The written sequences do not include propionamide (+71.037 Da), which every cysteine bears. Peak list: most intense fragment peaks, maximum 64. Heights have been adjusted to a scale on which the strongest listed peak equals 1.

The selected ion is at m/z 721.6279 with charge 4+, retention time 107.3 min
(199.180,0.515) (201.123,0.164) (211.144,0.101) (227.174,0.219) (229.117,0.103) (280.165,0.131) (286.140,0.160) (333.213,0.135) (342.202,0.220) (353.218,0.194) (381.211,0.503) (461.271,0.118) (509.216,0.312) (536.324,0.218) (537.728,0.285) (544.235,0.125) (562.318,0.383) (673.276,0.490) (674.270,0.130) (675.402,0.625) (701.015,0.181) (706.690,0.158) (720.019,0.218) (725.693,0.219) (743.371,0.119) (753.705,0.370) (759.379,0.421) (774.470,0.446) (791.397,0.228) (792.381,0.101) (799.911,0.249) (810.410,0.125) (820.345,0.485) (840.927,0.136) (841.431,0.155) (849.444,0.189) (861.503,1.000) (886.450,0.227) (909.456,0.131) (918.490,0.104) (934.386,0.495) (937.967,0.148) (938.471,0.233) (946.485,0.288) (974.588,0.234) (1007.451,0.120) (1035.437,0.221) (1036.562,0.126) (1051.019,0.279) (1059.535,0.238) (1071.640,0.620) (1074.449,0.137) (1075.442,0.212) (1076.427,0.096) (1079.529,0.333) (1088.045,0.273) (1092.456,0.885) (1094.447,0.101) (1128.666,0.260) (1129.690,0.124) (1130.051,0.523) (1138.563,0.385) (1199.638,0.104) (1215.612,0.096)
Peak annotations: -
Candidates, best first: no confident match

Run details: This one is from Homo sapiens. Sample details: material: brain tissue, Brodmann area 39; extract: sarkosyl-insoluble fraction; clinical group: corticobasal degeneration. Digestion enzyme: trypsin. Run on Q Exactive HF, fragmented with HCD.